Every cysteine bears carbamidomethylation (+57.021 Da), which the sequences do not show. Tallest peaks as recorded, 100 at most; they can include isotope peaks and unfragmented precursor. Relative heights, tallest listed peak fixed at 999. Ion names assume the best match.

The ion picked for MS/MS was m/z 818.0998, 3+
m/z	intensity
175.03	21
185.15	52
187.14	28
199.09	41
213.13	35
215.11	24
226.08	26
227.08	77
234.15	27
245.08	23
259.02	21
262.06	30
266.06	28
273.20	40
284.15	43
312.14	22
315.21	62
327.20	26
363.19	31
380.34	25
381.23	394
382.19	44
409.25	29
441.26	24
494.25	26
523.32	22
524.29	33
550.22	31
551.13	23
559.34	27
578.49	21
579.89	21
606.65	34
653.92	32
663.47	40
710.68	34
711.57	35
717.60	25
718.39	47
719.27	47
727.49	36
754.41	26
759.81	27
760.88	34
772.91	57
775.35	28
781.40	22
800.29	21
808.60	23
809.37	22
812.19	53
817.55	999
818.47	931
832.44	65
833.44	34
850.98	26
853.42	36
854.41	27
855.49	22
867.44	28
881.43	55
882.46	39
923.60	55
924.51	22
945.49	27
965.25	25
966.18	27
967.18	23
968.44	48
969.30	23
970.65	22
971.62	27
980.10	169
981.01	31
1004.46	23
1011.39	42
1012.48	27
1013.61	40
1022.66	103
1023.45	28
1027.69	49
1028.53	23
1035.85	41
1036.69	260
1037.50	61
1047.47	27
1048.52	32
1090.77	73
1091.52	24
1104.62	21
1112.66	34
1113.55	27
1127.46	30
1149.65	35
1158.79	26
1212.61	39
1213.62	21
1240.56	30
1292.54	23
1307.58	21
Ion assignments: 284.15 [y2] | 381.23 [y3] | 494.25 [y4] | 578.49 [y10^2] | 1212.61 [y11] | 606.65 [y11^2] | 663.47 [y12^2] | 1022.66 [y18^2] | 1090.77 [y19^2] | 1158.79 [y20^2] | 772.91 [y20^3] | 273.20 [b2] | 409.25 [b3] | 524.29 [b4] | 754.41 [b6] | 1127.46 [b9] | 1240.56 [b10] | 923.60 [b16^2] | 980.10 [b17^2] | 653.92 [b17^3] | 1036.69 [b18^2] | 363.19 [y3-H2O] | 1013.61 [y18-H2O^2] | 1027.69 [b18-H2O^2] | 812.19 [prec-H2O^3] | 382.19 [y3+i] | 1213.62 [y11+i]
Possible sequences: {"K(+8)K(+8)K(+8)DDDDEEIGGPK(+8)EELIPEK(+8)": "99%"}
Chemical formula: C73[13C]30H170N16[15N]10O40; Precursor error: -0.1 ppm; Bonds covered: 12 of 20; Organism: Homo sapiens; Measured neutral mass: 2451.278 Da

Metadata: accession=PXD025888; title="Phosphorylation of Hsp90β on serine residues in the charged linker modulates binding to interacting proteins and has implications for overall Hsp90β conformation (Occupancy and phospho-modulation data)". In terms of species, the sample is from Homo sapiens. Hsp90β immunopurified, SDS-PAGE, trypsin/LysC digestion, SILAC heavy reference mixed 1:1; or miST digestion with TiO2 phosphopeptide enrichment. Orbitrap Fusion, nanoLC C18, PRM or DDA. Instrument | Orbitrap Fusion. MS2 resolution: low (0.5 m/z tolerance).